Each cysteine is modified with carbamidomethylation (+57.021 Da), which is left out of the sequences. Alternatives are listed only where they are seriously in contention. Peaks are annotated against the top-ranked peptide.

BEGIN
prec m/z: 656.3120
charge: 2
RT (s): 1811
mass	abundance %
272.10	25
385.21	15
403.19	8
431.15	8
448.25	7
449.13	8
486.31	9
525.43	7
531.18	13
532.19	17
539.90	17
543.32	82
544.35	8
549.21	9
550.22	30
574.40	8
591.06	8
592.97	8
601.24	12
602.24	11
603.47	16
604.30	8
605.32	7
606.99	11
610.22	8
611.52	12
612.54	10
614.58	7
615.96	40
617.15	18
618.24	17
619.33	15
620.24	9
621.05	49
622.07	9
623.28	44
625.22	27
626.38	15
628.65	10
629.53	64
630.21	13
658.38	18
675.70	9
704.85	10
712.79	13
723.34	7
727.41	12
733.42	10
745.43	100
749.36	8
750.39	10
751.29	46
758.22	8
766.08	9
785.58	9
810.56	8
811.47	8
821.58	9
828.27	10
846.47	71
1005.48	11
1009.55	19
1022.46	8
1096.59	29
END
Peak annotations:
272.10,y2+
385.21,y3+
486.31,y4+
543.32,y5+
658.38,y6+
745.43,y7+
846.47,y8+
1009.55,y9+
1096.59,y10+
525.43,y5-H2O+
727.41,y7-H2O+
448.25,b4-H2O+
449.13,b4-NH3+
549.21,b5-H2O+
550.22,b5-NH3+
751.29,b7-H2O+
1022.46,b10-H2O+
544.35,y5+ iso1
Proposed peptides: {"QSSYTSN(deam)GTLPR": "98%"}
Modifications: deamidation on N7
Theoretical neutral mass: 1310.6103 Da
Precursor mass error: -0.6 ppm
Matched intensity: 43%
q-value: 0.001

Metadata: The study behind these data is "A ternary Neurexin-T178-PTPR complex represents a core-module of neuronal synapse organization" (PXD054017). Species listed for the study: Mus musculus and Rattus norvegicus. Sample details: material: brain membrane fraction; treatment: affinity purification with anti-RTN4R; method: Orbitrap Elite, CID top10. Enzyme: trypsin. Fragment m/z values are accurate only to about 0.5.